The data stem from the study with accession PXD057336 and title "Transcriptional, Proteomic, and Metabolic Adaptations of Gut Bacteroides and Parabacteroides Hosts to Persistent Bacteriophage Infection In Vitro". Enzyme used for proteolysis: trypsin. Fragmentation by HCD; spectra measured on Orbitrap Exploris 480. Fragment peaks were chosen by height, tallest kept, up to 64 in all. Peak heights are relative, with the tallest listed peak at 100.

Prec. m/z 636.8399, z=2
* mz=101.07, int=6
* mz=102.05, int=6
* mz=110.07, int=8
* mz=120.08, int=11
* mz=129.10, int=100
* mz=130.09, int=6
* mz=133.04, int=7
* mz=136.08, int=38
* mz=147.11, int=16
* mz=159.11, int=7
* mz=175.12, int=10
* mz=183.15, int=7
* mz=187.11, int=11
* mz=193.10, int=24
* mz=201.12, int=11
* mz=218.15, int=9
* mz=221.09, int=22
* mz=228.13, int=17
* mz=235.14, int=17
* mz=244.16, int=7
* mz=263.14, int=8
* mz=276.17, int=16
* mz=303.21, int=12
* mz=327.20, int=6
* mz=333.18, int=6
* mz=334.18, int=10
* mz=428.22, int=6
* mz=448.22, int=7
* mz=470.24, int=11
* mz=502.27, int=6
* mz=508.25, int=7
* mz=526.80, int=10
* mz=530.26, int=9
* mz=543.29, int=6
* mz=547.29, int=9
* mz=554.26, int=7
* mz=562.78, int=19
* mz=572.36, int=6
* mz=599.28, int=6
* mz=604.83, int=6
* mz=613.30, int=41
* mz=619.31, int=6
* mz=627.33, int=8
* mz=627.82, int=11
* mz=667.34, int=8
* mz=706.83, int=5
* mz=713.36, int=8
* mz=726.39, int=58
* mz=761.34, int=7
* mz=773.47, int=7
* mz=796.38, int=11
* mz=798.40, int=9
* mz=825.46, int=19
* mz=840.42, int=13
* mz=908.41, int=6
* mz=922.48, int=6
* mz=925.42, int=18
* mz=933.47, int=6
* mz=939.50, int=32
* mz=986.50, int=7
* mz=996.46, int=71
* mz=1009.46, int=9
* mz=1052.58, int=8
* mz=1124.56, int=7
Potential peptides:
1. GYLNVIGQGSHK | almost certain
Modifications: none | Chemical formula: C56H89N17O17 | Mass error: +2.4 ppm | Matched intensity: 49% | Backbone bonds with an ion: 7 of 11 | Measured neutral mass: 1271.665 Da
Fragment ions:
* mz=101.07, int=6, ann=immonium Q
* mz=102.05, int=6, ann=?
* mz=110.07, int=8, ann=immonium H
* mz=120.08, int=11, ann=?
* mz=129.10, int=100, ann=y1-18
* mz=130.09, int=6, ann=y1-17
* mz=133.04, int=7, ann=?
* mz=136.08, int=38, ann=immonium Y
* mz=147.11, int=16, ann=y1
* mz=159.11, int=7, ann=?
* mz=175.12, int=10, ann=?
* mz=183.15, int=7, ann=?
* mz=187.11, int=11, ann=?
* mz=193.10, int=24, ann=a2
* mz=201.12, int=11, ann=?
* mz=218.15, int=9, ann=?
* mz=221.09, int=22, ann=b2
* mz=228.13, int=17, ann=?
* mz=235.14, int=17, ann=?
* mz=244.16, int=7, ann=?
* mz=263.14, int=8, ann=?
* mz=276.17, int=16, ann=?
* mz=303.21, int=12, ann=?
* mz=327.20, int=6, ann=int(LNV)
* mz=333.18, int=6, ann=?
* mz=334.18, int=10, ann=b3
* mz=428.22, int=6, ann=y4
* mz=448.22, int=7, ann=b4
* mz=470.24, int=11, ann=?
* mz=502.27, int=6, ann=?
* mz=508.25, int=7, ann=?
* mz=526.80, int=10, ann=y10(2+)
* mz=530.26, int=9, ann=b5-17
* mz=543.29, int=6, ann=?
* mz=547.29, int=9, ann=b5
* mz=554.26, int=7, ann=?
* mz=562.78, int=19, ann=?
* mz=572.36, int=6, ann=?
* mz=599.28, int=6, ann=?
* mz=604.83, int=6, ann=?
* mz=613.30, int=41, ann=y6
* mz=619.31, int=6, ann=?
* mz=627.33, int=8, ann=?
* mz=627.82, int=11, ann=?
* mz=667.34, int=8, ann=?
* mz=706.83, int=5, ann=?
* mz=713.36, int=8, ann=?
* mz=726.39, int=58, ann=y7
* mz=761.34, int=7, ann=?
* mz=773.47, int=7, ann=?
* mz=796.38, int=11, ann=?
* mz=798.40, int=9, ann=?
* mz=825.46, int=19, ann=y8
* mz=840.42, int=13, ann=?
* mz=908.41, int=6, ann=?
* mz=922.48, int=6, ann=?
* mz=925.42, int=18, ann=?
* mz=933.47, int=6, ann=?
* mz=939.50, int=32, ann=y9
* mz=986.50, int=7, ann=?
* mz=996.46, int=71, ann=?
* mz=1009.46, int=9, ann=?
* mz=1052.58, int=8, ann=y10
* mz=1124.56, int=7, ann=?